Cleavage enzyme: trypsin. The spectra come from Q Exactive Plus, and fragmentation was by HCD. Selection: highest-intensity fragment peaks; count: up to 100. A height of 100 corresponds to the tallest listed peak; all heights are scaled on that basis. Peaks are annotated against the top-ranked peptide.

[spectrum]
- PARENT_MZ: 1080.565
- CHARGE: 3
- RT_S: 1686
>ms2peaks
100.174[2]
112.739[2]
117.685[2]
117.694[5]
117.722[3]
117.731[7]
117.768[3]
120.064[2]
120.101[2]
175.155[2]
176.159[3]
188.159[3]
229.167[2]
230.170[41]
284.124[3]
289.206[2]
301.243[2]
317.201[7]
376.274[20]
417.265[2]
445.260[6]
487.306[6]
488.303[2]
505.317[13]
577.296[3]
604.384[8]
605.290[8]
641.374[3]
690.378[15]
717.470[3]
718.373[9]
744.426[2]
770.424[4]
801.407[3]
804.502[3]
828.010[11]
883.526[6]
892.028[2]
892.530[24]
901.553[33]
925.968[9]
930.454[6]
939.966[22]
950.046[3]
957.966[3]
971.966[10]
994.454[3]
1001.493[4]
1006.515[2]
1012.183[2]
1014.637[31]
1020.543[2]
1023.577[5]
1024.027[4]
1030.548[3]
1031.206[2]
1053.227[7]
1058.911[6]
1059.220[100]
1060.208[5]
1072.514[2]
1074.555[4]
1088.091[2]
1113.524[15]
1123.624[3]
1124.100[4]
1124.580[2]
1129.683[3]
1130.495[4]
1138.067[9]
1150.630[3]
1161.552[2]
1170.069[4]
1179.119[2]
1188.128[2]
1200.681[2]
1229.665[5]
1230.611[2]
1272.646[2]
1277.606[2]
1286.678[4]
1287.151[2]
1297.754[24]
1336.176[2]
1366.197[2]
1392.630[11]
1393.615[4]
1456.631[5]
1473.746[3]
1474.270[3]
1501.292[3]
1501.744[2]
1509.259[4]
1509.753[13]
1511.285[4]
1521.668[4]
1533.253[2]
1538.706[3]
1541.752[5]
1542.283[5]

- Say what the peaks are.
  y1 = 376.27 | y2 = 505.32 | y3 = 604.38 | y4 = 717.47 | y5 = 804.50 | y6 = 901.55 | y7 = 1014.64 | y10 = 1297.75 | y11²⁺ = 828.01 | y12²⁺ = 892.53 | y13²⁺ = 950.05 | y14²⁺ = 1023.58 | y15²⁺ = 1088.09 | y16²⁺ = 1123.62 | y17²⁺ = 1188.13 | b1 = 317.20 | b2 = 445.26 | b3 = 605.29 | b4 = 718.37 | b6 = 994.45 | b10 = 1456.63 | b12²⁺ = 971.97 | b15²⁺ = 1113.52 | b16²⁺ = 1170.07 | y2-H2O = 487.31 | y12-H2O²⁺ = 883.53 | b5-CH4SO = 801.41 | b6-CH4SO = 930.45 | b7-CH4SO = 1001.49 | b9-CH4SO = 1277.61 | b10-CH4SO = 1392.63 | b11-CH4SO = 1521.67 | b16-NH3²⁺ = 1161.55 | a1 = 289.21 | a2 = 417.27 | a3 = 577.30 | a4 = 690.38 | parent-H2O³⁺ = 1074.56 | int(PAD) = 284.12 | intact tag = 230.17

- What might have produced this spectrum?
  (tmt)-SQC(cam)IM(ox)EAEFDEK(tmt)PADLPSLVEK(tmt)
Estimated probability: 0.99